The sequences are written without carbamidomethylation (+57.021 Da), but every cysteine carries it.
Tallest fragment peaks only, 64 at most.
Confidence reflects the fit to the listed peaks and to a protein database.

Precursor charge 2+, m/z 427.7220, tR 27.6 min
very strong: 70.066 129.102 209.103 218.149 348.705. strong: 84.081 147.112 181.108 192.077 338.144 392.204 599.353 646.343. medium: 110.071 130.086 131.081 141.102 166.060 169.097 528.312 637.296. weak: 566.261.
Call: AHELADAK, near certain
Calculated mass: 853.4294 Da
Error: +0.1 ppm
Cleavages seen: 5 of 7
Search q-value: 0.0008
Peak annotations: 209.103 = b2, 218.149 = y2, 129.102 = y1-H2O, 147.112 = y1, 646.343 = y6, 392.204 = y7++, 84.081 = immonium K-NH3, 338.144 = b3, 181.108 = a2, 110.071 = immonium H, 130.086 = y1-NH3, 637.296 = b6

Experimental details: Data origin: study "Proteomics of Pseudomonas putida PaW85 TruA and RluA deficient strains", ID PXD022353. Derived from Pseudomonas putida KT2440. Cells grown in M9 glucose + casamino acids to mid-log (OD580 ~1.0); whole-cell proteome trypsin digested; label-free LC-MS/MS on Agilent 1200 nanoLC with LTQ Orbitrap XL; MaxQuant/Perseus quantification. Digestion of the proteins employed trypsin. MS/MS acquired on LTQ Orbitrap XL.